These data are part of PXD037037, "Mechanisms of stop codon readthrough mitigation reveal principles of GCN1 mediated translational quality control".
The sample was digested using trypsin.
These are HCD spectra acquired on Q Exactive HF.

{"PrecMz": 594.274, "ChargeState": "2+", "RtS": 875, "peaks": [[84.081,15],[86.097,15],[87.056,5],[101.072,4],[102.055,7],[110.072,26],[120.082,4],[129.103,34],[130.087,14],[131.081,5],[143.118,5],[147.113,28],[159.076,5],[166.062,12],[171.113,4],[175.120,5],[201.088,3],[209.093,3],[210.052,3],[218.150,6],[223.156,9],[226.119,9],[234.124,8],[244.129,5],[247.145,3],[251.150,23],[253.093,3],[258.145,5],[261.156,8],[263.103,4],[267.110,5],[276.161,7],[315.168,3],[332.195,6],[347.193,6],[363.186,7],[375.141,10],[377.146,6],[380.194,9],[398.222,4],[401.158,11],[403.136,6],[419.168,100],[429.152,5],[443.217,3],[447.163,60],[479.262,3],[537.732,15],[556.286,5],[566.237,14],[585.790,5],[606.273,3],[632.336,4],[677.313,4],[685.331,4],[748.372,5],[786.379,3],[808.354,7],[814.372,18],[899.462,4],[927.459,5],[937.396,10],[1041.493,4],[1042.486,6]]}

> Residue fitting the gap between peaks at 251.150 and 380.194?
Gap 129.044: glutamate (E), residue mass 129.043.

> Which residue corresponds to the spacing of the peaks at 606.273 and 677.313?
Observed difference: 71.040. Matching residue: alanine (A). Residue mass: 71.037.

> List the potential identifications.
LHEMAQDSEK (confidence 0.99)

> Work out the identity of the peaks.
84.08 [K-NH3 immonium], 86.10 [L/I immonium], 101.07 [Q immonium], 102.06 [E immonium], 110.07 [H immonium], 129.10 [y1-H2O], 130.09 [y1-NH3], 147.11 [y1], 223.16 [a2], 251.15 [b2], 258.15 [y2-H2O], 363.19 [y3], 380.19 [b3], 537.73 [y9²⁺], 606.27 [y5], 677.31 [y6], 808.35 [y7], 937.40 [y8]

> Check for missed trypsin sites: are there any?
Zero.

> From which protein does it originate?
Rootletin-like coiled-coil domain-containing protein (lfi-1, A0A5E4LWV7, Caenorhabditis elegans), residues 571 to 580.

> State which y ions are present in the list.
y1, y3, y5, y6, y7, y8 and y9.

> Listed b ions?
b2 and b3.